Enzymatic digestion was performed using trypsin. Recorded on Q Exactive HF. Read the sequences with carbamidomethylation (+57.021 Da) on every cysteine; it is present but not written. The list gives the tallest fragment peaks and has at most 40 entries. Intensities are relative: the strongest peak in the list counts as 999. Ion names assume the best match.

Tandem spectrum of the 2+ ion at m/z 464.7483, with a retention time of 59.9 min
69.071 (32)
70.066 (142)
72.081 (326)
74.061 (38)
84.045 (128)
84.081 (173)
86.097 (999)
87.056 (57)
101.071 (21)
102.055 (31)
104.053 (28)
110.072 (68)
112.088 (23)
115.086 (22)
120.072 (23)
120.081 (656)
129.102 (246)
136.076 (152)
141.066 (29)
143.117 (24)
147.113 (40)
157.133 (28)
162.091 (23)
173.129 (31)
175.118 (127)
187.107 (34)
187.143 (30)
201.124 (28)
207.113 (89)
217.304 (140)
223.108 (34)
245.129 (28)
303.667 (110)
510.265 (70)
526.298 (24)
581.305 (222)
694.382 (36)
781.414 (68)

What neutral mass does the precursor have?
Computed: 927.482 Da. Method: (m/z − 1.00728) × 2.

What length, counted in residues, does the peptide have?
Residue count: 8.

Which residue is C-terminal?
It is arginine (R).

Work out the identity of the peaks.
175.12 → y1
510.27 → y4
581.31 → y5
694.38 → y6
781.41 → y7
245.13 → y2-NH3
207.11 → a2
173.13 → internal SI-CO
201.12 → internal SI
74.06 → imm(T)
86.10 → imm(L/I)
120.08 → imm(F)

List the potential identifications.
FSIATFSR
Estimated probability: 99%
Other candidates: none